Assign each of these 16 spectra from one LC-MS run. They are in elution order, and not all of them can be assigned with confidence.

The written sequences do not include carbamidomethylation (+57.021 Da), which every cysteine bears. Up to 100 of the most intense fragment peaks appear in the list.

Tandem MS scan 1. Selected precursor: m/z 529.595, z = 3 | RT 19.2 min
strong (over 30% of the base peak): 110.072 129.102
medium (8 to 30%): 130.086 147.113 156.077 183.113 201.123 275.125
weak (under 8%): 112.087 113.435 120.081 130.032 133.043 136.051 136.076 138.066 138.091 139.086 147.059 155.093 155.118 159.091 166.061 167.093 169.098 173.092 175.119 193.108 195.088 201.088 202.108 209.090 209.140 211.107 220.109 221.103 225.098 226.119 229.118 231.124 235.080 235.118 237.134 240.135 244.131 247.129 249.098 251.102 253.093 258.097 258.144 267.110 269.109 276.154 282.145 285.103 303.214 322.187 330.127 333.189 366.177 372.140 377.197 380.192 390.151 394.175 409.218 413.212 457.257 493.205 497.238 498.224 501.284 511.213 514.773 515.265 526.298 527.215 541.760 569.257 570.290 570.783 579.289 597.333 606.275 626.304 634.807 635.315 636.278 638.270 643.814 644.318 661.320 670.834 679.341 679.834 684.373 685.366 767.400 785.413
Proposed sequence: EVAEEDKTSALHEK isolated at M+1 [99%]
Calculated monoisotopic mass: 1584.7631 Da
Stretches of unproven order: E1-V2
Annotation:
110.072 → immonium H
129.102 → y1-H2O
201.123 → a2
147.113 → y1
130.086 → y1-NH3
201.088 → int(AE)
785.413 → y7
413.212 → y3
267.110 → int(HE)
684.373 → y6
679.341 → y12++
570.290 → y10-H2O++
258.144 → y2-H2O
173.092 → int(AE-CO)
634.807 → y11-H2O++
276.154 → y2
409.218 → int(SALH)
526.298 → y4
579.289 → y10++
644.318 → y11++ isotope
597.333 → y5
249.098 → int(HE-H2O)
570.783 → y10-NH3++
211.107 → b2-H2O
244.131 → int(DK)
229.118 → b2
643.814 → y11++
380.192 → int(LHE)
322.187 → int(ALH)
282.145 → b3-H2O
457.257 → y8++
514.773 → y9++
767.400 → y7-H2O
330.127 → int(AEE)

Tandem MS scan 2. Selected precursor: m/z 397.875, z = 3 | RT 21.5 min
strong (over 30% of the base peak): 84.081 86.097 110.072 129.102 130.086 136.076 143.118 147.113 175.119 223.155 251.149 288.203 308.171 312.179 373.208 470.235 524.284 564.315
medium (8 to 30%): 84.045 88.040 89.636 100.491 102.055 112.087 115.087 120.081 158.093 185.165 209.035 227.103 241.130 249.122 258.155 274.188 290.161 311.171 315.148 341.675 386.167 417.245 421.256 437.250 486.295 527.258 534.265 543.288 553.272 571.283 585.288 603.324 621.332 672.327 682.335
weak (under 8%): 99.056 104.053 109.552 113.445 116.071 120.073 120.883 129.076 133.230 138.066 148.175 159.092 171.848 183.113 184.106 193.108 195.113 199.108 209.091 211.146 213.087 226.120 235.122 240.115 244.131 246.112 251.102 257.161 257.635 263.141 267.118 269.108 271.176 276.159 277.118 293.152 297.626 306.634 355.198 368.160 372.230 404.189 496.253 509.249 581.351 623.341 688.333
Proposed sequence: TRPDTPSYVR [99%]
Calculated monoisotopic mass: 1190.6044 Da
Stretches of unproven order: T1-R2, P3-D4
Annotation:
470.235 → b4
524.284 → y4
175.119 → y1
136.076 → immonium Y
621.332 → y5
571.283 → b5
241.130 → b2-NH3
88.040 → immonium D
553.272 → b5-H2O
437.250 → y3
258.155 → b2
274.188 → y2
311.171 → y5++
603.324 → y5-H2O
112.087 → immonium R-NH3
158.093 → y1-NH3
543.288 → a5
509.249 → b9++
257.161 → y2-NH3

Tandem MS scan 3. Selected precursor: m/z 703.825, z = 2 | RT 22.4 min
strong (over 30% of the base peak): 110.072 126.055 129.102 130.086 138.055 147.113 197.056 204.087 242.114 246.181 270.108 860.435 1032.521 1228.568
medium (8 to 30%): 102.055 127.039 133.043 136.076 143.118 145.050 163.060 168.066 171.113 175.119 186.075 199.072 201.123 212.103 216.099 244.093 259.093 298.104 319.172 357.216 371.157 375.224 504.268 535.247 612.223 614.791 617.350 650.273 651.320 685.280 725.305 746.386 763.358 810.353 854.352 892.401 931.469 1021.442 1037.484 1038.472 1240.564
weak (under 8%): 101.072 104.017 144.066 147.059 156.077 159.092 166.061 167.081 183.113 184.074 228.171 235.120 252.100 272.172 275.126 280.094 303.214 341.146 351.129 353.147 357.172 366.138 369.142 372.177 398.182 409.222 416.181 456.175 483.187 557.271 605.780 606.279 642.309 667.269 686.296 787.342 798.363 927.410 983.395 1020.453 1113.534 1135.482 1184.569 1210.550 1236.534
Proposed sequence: AVTNEQ[Deamidated]IDTDGSR [85%] / other [15%]
Calculated monoisotopic mass: 1405.6321 Da
Stretches of unproven order: A1-V2, T9-D10, G11-S12
Annotation:
175.119 → y1
143.118 → a2
650.273 → y6
319.172 → y3
763.358 → y7
102.055 → immonium E
892.401 → y8
171.113 → b2
535.247 → y5
1021.442 → y9
1135.482 → y10
1236.534 → y11

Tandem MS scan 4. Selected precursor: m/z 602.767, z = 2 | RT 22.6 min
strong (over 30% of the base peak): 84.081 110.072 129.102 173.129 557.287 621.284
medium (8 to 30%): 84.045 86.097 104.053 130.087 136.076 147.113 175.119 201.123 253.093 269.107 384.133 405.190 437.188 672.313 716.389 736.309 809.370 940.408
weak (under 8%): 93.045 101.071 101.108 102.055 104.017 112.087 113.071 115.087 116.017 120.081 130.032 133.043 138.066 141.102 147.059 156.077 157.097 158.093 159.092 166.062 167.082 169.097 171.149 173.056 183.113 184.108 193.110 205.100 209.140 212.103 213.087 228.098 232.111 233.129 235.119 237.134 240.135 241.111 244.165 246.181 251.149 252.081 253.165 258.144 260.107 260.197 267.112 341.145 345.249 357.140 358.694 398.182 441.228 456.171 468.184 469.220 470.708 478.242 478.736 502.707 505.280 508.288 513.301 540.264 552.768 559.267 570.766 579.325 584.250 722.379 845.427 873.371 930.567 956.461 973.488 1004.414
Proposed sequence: SIMHDPM[Oxidation]AMR [55%] / SIMHDPMAM[Oxidation]R [40%]
Localization is not certain.
Annotation for the first candidate:
110.072 → immonium H
557.287 → y5-CH4SO
173.129 → a2
621.284 → y5
86.097 → immonium L/I
175.119 → y1
201.123 → b2
104.053 → immonium M
672.313 → y6-CH4SO
384.133 → int(MHD)
437.188 → y7++
809.370 → y7-CH4SO
405.190 → y7-CH4SO++
736.309 → y6
940.408 → y8-CH4SO
570.766 → parent-CH4SO++
873.371 → y7
470.708 → y8-CH4SO++
584.250 → b5
502.707 → y8++
183.113 → b2-H2O
112.087 → immonium R-NH3
469.220 → b4
441.228 → a4
1004.414 → y8
158.093 → y1-NH3

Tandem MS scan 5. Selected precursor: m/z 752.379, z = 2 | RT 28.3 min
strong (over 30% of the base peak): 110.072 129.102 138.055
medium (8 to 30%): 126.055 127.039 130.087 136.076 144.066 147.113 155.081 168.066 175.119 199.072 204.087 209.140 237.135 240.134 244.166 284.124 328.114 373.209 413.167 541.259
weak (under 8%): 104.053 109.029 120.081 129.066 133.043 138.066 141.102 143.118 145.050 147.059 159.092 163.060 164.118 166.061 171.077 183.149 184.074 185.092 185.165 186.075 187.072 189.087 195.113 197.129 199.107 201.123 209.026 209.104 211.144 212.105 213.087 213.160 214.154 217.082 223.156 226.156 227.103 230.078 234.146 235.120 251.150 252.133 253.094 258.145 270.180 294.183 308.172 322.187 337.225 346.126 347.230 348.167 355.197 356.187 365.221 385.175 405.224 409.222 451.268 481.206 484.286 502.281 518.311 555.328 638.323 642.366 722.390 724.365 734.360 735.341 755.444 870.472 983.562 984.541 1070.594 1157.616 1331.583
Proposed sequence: DTESSLDLSAHLSK isolated at M+1 [90%]
Calculated monoisotopic mass: 1501.7260 Da
Stretches of unproven order: D1-T2
Annotation:
110.072 → immonium H
129.102 → y1-H2O
147.113 → y1
199.072 → b2-H2O
130.087 → y1-NH3
328.114 → b3-H2O
870.472 → y8
189.087 → a2
217.082 → b2
642.366 → y6
322.187 → int(AHL)
1157.616 → y11
755.444 → y7
484.286 → y4
409.222 → int(LSAH)
1070.594 → y10
234.146 → y2
983.562 → y9
347.230 → y3
346.126 → b3
555.328 → y5

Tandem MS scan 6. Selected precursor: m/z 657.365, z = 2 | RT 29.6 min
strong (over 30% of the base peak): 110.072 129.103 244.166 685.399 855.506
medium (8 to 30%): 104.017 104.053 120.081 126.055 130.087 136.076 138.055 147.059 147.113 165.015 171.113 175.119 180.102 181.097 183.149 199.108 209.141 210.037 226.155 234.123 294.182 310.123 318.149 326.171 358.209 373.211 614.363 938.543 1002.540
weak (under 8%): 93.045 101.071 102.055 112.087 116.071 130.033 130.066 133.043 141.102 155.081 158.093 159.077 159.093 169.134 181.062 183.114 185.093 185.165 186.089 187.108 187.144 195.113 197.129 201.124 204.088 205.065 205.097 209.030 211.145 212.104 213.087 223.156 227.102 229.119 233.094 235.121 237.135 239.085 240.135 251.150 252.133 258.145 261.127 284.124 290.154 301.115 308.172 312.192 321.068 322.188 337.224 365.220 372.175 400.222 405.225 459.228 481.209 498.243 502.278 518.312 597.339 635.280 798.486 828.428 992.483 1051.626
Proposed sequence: PTIM[Oxidation]GIAPASAIR [99%]
Calculated monoisotopic mass: 1312.7173 Da
Stretches of unproven order: P1-T2, P8-I12
Annotation:
685.399 → y7
855.506 → y9
614.363 → y6
199.108 → b2
181.097 → b2-H2O
938.543 → y10-CH4SO
175.119 → y1
171.113 → a2
294.182 → b3-H2O
1002.540 → y10
318.149 → int(IM[Oxidation]G)
104.053 → immonium M
312.192 → b3
798.486 → y8
240.135 → int(APA)
1051.626 → y11-CH4SO
459.228 → b4
112.087 → immonium R-NH3
158.093 → y1-NH3
597.339 → y6-NH3
498.243 → b5-H2O

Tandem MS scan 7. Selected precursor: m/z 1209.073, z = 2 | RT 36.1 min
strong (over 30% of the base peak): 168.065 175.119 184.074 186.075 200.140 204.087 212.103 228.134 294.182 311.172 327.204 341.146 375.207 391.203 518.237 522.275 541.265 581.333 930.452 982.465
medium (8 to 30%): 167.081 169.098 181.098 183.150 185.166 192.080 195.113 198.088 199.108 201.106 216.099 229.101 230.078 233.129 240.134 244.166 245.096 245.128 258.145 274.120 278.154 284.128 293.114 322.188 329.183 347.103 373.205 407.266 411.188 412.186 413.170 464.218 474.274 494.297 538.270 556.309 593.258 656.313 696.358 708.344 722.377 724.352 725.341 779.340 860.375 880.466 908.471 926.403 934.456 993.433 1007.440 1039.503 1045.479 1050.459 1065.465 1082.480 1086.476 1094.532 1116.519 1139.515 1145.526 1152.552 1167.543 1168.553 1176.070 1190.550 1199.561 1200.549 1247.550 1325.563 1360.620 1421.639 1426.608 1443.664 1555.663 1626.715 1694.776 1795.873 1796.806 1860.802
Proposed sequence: NLTNLTGGHMIM[Oxidation]ADSFDSSLFK isolated at M+2 [60%] / NLTNLTGGHM[Oxidation]IMADSFDSSLFK isolated at M+2 [35%]
Localization is not certain.
Annotation for the first candidate:
294.182 → y2
930.452 → y8
581.333 → y5
228.134 → b2
200.140 → a2
311.172 → b3-H2O
908.471 → b9
1116.519 → y10
1199.561 → parent-NH3++
1176.070 → parent-CH4SO++
329.183 → b3
1626.715 → y14-H2O
556.309 → b5
1039.503 → b10
1045.479 → y9
407.266 → y3
696.358 → y6
880.466 → a9
494.297 → y4

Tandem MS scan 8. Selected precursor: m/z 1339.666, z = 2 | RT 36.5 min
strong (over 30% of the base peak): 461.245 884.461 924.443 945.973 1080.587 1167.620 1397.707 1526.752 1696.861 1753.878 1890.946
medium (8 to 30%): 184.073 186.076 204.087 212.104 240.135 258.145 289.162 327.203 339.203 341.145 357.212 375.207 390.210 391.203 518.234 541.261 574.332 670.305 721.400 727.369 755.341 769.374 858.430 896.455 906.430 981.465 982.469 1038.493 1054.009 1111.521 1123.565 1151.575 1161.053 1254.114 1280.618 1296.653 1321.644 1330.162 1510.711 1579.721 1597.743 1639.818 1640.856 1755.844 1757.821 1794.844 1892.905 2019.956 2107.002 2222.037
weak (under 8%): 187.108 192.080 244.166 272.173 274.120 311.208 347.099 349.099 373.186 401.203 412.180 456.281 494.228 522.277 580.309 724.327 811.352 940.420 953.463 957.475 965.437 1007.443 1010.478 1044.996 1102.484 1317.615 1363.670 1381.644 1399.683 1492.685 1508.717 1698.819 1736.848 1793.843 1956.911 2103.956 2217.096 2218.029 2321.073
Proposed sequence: AVSVVDSEHGGLETESPVYFLATGGR isolated at M+1 [99%]
Calculated monoisotopic mass: 2676.3031 Da
Stretches of unproven order: A1-V2, P17-V18, G24-R26
Annotation:
1753.878 → y17
1167.620 → y11
1080.587 → y10
1397.707 → y13
1890.946 → y18
945.973 → y18++
924.443 → b9
461.245 → y5
1526.752 → y14
1696.861 → y16
884.461 → y8
721.400 → y7
1330.162 → parent-H2O++
339.203 → b4-H2O
390.210 → y4
574.332 → y6
982.469 → b10 isotope
981.465 → b10
1054.009 → y20++
2222.037 → y21
1038.493 → b11
1280.618 → b13
1151.575 → b12
1296.653 → y12
240.135 → b3-H2O
289.162 → y3
357.212 → b4
1639.818 → y15
258.145 → b3
1254.114 → y24++
1597.743 → b16
1510.711 → b15
2107.002 → y20
1111.521 → y21++
1161.053 → y22++
2019.956 → y19
1794.844 → b18 isotope
906.430 → b9-H2O
769.374 → b8-H2O
1579.721 → b16-H2O
373.186 → y4-NH3
401.203 → int(SVVD)
2321.073 → y22
1793.843 → b18
953.463 → a10
2103.956 → b20
1044.996 → y20-H2O++
1381.644 → b14
1736.848 → y17-NH3
456.281 → b5
1010.478 → y19++
187.108 → int(VS)
1492.685 → b15-H2O
1508.717 → y14-H2O
1363.670 → b14-H2O
2217.096 → b21
1956.911 → b19

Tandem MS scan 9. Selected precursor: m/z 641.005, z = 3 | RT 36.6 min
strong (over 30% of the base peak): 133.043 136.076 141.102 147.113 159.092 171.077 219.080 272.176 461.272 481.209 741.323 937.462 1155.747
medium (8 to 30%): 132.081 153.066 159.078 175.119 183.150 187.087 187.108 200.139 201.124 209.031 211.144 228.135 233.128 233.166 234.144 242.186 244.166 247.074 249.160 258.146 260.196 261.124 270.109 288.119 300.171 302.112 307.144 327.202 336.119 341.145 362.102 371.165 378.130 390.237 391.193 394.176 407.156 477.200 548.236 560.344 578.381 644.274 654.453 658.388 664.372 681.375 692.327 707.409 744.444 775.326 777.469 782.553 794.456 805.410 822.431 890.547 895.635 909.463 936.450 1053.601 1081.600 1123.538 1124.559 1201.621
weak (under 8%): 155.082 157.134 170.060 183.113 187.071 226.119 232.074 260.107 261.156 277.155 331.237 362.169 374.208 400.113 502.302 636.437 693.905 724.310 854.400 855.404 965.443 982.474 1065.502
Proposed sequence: DMDATACPYLKPLIALK isolated at M+1 [99%]
Calculated monoisotopic mass: 1918.9896 Da
Stretches of unproven order: D1-M2, P8-Y9, P12-I14
Annotation:
136.076 → immonium Y
219.080 → a2
1155.747 → y10
147.113 → y1
133.043 → immonium C(cam)
654.453 → y6
247.074 → b2
578.381 → y10++
362.102 → b3
658.388 → y11++
270.109 → int(DAT-H2O)
895.635 → y8
782.553 → y7
260.196 → y2
744.444 → y13++
288.119 → int(DAT)
242.186 → y2-H2O
374.208 → int(PYL)
502.302 → int(PYLK)
693.905 → y12++
331.237 → y3

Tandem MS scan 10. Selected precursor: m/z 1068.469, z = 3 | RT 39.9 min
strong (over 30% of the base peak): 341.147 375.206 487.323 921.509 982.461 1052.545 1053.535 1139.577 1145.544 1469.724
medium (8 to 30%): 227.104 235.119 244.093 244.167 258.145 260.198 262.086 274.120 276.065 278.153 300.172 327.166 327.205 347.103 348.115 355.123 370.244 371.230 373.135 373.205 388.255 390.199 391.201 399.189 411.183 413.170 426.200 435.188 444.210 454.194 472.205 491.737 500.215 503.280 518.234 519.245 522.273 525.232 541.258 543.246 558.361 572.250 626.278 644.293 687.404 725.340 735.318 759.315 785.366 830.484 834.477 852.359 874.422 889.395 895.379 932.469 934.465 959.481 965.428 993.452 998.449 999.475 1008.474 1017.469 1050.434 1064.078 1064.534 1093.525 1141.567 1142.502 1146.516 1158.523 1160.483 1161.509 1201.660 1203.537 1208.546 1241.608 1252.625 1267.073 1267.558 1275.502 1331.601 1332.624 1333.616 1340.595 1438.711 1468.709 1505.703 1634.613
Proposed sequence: EGDAVATDSANEDEDDVTDISMSFEAVQIK isolated at M+2 [95%]
Calculated monoisotopic mass: 3200.3827 Da
Stretches of unproven order: E1-A4, S9-E12, E14-D16, T18-I20, I29-K30
Annotation:
1139.577 → y10
921.509 → y8
1052.545 → y9
1469.724 → y13 isotope
487.323 → y4
388.255 → y3
472.205 → b5
543.246 → b6
558.361 → y5
260.198 → y2
371.230 → y3-NH3
244.093 → int(GDA)
1634.613 → b16
373.135 → b4
355.123 → b4-H2O
834.477 → y7
454.194 → b5-H2O
1468.709 → y13
244.167 → y4++
370.244 → y3-H2O
687.404 → y6
759.315 → b8
435.188 → int(SFEA)
644.293 → b7
1160.483 → b12
444.210 → a5
525.232 → b6-H2O
1275.502 → b13
626.278 → b7-H2O

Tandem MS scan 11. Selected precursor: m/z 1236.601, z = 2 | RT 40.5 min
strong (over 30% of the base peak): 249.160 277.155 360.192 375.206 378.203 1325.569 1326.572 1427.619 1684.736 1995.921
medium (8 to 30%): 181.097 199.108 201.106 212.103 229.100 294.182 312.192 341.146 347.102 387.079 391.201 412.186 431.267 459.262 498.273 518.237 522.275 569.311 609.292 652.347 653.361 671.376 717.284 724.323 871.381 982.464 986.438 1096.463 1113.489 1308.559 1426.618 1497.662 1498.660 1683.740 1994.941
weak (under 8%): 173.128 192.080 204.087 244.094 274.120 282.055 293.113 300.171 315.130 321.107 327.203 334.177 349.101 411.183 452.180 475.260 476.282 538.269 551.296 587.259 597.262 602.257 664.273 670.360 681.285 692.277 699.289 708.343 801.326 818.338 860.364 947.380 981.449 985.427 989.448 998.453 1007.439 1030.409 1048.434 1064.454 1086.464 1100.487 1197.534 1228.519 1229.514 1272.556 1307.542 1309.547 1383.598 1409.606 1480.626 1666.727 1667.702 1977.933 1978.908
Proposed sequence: YLTVPTIWATPDQNFDTETMK isolated at M+1 [99%]
Calculated monoisotopic mass: 2470.1726 Da
Stretches of unproven order: Y1-L2, P5-I7, T17-K21
Annotation:
360.192 → b3-H2O
1326.572 → y11 isotope
1325.569 → y11
378.203 → b3
277.155 → b2
1684.736 → y14 isotope
1427.619 → y12 isotope
249.160 → a2
1498.660 → y13 isotope
341.146 → int(PDQ)
1426.618 → y12
294.182 → int(PTI-H2O)
459.262 → b4-H2O
1497.662 → y13
1683.740 → y14
609.292 → y5
312.192 → int(PTI)
1096.463 → y9-NH3
1113.489 → y9
717.284 → int(PDQNFD)
1994.941 → y17
724.323 → y6
871.381 → y7
986.438 → y8 isotope
569.311 → int(PTIWA)
498.273 → int(PTIW)
985.427 → y8
670.360 → int(PTIWAT)
1480.626 → y13-NH3
1229.514 → y10 isotope
1409.606 → y12-NH3
989.448 → y17-NH3++
602.257 → int(PDQNF)
1228.519 → y10

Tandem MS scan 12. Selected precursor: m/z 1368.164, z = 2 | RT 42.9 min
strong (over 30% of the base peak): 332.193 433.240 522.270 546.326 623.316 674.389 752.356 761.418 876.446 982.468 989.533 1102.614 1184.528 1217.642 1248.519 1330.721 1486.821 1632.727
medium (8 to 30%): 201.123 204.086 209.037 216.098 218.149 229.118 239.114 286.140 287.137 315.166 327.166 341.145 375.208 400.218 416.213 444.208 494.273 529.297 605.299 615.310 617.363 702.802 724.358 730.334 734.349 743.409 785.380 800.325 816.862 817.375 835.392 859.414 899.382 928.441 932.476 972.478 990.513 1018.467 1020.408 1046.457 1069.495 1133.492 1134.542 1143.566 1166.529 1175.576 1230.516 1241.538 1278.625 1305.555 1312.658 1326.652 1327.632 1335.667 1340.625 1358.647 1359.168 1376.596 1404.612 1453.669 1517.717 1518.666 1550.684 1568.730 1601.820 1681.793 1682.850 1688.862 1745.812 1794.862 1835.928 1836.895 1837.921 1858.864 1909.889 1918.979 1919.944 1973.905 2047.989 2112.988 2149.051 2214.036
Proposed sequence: DLGVHTEM[Oxidation]FSDGVLDLIDSGALTNAK isolated at M+1 [99%]
Calculated monoisotopic mass: 2733.3167 Da
Stretches of unproven order: D1-L2, A25-K26
Annotation:
761.418 → y8
433.240 → y4
876.446 → y9
522.270 → b5
1102.614 → y11
1486.821 → y15
623.316 → b6
332.193 → y3
546.326 → y5
752.356 → b7
1248.519 → b11
1217.642 → y12
674.389 → y7
1184.528 → b11-CH4SO
982.468 → b9-CH4SO
1330.721 → y13
989.533 → y10
1632.727 → b15
1335.667 → parent-CH4SO++
286.140 → b3
899.382 → b8
1175.576 → y22++
1688.862 → y17
1404.612 → b13
1568.730 → b15-CH4SO
1046.457 → b9
218.149 → y2
1517.717 → b14
494.273 → a5
734.349 → b7-H2O
1359.168 → parent-NH3++
617.363 → y6
216.098 → int(TN)
1358.647 → parent-H2O++
315.166 → y3-NH3
1143.566 → y22-CH4SO++
835.392 → b8-CH4SO
229.118 → b2
1858.864 → b17
1133.492 → b10
1835.928 → y18
605.299 → b6-H2O
1305.555 → b12
1018.467 → a9
416.213 → y4-NH3
1069.495 → b10-CH4SO
1745.812 → b16
1230.516 → b11-H2O
287.137 → int(TNA)
1601.820 → y16
724.358 → a7
239.114 → int(HT)
1973.905 → b18
201.123 → a2
1241.538 → b12-CH4SO
816.862 → b15++
400.218 → int(ALTN)
1918.979 → y19-CH4SO
702.802 → b13++
859.414 → y9-NH3
743.409 → y8-H2O
529.297 → y5-NH3

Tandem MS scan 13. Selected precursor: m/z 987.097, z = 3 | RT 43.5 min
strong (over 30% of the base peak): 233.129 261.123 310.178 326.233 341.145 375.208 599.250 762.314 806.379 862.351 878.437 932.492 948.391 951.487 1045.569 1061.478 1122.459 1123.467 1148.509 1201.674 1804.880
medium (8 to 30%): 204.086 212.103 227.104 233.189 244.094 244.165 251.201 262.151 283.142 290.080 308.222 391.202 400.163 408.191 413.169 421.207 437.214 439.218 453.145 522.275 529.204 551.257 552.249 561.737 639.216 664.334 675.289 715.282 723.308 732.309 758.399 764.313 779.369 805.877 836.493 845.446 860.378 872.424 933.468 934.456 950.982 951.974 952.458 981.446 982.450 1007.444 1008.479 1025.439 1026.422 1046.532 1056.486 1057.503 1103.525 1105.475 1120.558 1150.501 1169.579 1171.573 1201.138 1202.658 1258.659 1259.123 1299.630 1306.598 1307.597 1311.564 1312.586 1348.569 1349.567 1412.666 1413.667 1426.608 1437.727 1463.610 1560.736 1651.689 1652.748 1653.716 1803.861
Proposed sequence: ALPYFWEHFDPEN[Deamidated]YSIWYCEYK isolated at M+1 [90%]
Calculated monoisotopic mass: 2957.2683 Da
Stretches of unproven order: A1-E7, H8-D10, P11-E12, Y21-K22
Annotation:
948.391 → y6
599.250 → y4
762.314 → y5
1148.509 → y8
1061.478 → y7
310.178 → y2
1311.564 → y9
1307.597 → b10 isotope
421.207 → y3-H2O
439.218 → y3
1426.608 → y10
1026.422 → y15++
1306.598 → b10

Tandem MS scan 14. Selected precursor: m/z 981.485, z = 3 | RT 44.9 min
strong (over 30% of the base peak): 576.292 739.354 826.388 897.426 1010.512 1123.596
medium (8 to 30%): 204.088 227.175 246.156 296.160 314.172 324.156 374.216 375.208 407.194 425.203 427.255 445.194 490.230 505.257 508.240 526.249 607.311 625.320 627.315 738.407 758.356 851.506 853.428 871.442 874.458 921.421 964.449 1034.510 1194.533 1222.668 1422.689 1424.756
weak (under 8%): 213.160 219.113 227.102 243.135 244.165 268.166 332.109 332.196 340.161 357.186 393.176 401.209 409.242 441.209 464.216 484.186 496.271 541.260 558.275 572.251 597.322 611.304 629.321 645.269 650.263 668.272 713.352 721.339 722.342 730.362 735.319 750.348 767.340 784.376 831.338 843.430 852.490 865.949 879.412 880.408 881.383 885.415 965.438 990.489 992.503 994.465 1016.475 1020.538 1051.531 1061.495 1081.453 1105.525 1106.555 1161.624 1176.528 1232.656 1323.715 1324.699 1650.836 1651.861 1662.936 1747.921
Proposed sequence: EAILSDEIYCPPETTVLLASYAMQAR isolated at M+1 [99%]
Calculated monoisotopic mass: 2940.4249 Da
Stretches of unproven order: E1-I3, S5-D6, P11-E13, A25-R26
Annotation:
897.426 → y8
826.388 → y7
1123.596 → y10
1010.512 → y9
739.354 → y6
576.292 → y5
505.257 → y4
314.172 → b3
1194.533 → b10
874.458 → y16++
324.156 → int(PPE)
758.356 → b7
871.442 → b8
1034.510 → b9
425.203 → int(PPET)
625.320 → int(PPETTV)
246.156 → y2
374.216 → y3
427.255 → b4
445.194 → int(LSDE)
296.160 → b3-H2O
1222.668 → y11
853.428 → b8-H2O
1424.756 → y13
227.175 → int(IL)
526.249 → int(PPETT)
1323.715 → y12
629.321 → b6
1747.921 → y16
880.408 → y8-NH3
484.186 → int(CPPE)
332.109 → int(SDE)
1176.528 → b10-H2O
227.102 → int(PE)
357.186 → y3-NH3
243.135 → int(EI)
879.412 → y8-H2O
611.304 → b6-H2O
213.160 → int(VL)
730.362 → a7
865.949 → y16-NH3++
409.242 → b4-H2O
992.503 → y9-H2O
393.176 → int(ASYA)

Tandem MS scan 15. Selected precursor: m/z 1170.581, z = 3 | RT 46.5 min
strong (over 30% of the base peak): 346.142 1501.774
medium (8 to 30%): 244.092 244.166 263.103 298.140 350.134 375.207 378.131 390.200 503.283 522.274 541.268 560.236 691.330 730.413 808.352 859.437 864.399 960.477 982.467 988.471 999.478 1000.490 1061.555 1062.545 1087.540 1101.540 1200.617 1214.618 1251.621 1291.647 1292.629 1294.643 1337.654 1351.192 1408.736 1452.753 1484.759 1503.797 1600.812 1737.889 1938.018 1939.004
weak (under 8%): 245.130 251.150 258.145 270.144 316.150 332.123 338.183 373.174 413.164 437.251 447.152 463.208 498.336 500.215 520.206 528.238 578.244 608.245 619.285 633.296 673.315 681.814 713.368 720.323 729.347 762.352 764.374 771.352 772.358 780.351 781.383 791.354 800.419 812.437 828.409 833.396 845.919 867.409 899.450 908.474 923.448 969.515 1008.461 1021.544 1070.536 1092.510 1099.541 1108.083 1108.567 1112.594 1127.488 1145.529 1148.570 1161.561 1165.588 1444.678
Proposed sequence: MVDFDSLLSTADYISLHVPLTETTENIINEK isolated at M+1 [99%]
Calculated monoisotopic mass: 3507.7331 Da
Stretches of unproven order: M1-D3, F4-D5, S6-L7, A11-I14, S15-L16, P19-L20, T21-E22, N26-I27, N29-K31
Annotation:
1501.774 → y13
346.142 → b3
390.200 → y3
1200.617 → y21++
503.283 → y4
1600.812 → y14
1351.192 → y24++
1294.643 → y23++
1737.889 → y15
350.134 → int(FDS)
1938.018 → y17
522.274 → y9-H2O++
298.140 → int(DSL-H2O)
1061.555 → y9
1484.759 → y13-NH3
730.413 → y6
859.437 → y7
808.352 → b7
1291.647 → y11
378.131 → int(DFD)
338.183 → int(SLH)
373.174 → y3-NH3
258.145 → y2-H2O
1008.461 → b9
608.245 → b5
316.150 → int(DSL)
332.123 → int(FDS-H2O)
969.515 → y17++
437.251 → int(SLHV)

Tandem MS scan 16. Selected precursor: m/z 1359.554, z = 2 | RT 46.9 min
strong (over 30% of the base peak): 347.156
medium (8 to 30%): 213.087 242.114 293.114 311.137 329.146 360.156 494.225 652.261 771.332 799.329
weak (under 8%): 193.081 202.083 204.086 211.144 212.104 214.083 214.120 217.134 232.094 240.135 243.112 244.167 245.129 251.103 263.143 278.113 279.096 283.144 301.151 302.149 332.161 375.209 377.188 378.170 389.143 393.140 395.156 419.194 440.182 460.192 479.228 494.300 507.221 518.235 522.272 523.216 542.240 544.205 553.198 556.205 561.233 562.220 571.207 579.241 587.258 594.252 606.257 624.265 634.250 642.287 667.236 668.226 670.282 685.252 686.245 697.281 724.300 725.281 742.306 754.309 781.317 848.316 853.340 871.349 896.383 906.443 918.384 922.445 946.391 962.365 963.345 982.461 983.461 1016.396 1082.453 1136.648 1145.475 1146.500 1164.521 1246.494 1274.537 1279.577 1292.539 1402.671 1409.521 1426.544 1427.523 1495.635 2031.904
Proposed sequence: SNVYN[Deamidated]YEYDNYFPDFYEFPGSS [85%] / other [15%]
Calculated monoisotopic mass: 2717.0758 Da
Stretches of unproven order: S1-N2, Y4-N5, Y8-Y11, P13-E17, P19-G20
Annotation:
347.156 → y4
494.225 → y5
799.329 → int(PDFYEF)
652.261 → int(PDFYE)
242.114 → int(PGS)
360.156 → int(FPD)
329.146 → y4-H2O
440.182 → int(FYE)
193.081 → y2
523.216 → int(YFPD)
301.151 → b3
1145.475 → y10
871.349 → b7
742.306 → b6
1426.544 → b11
202.083 → b2
283.144 → b3-H2O
393.140 → int(YDN)
562.220 → b5-NH3
232.094 → y3-H2O
507.221 → int(FPDF)
1292.539 → y11
579.241 → b5
556.205 → int(YDNY)
571.207 → int(YN[Deamidated]YE)
853.340 → b7-H2O
724.300 → b6-H2O
302.149 → int(FPG)
725.281 → b6-NH3
1409.521 → b11-NH3
561.233 → b5-H2O
1274.537 → y11-H2O
1016.396 → b8-H2O

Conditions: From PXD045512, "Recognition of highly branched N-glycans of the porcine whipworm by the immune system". Taxonomy: Trichuris suis. Peptides were produced with trypsin as the protease. Spectra were acquired on Q Exactive.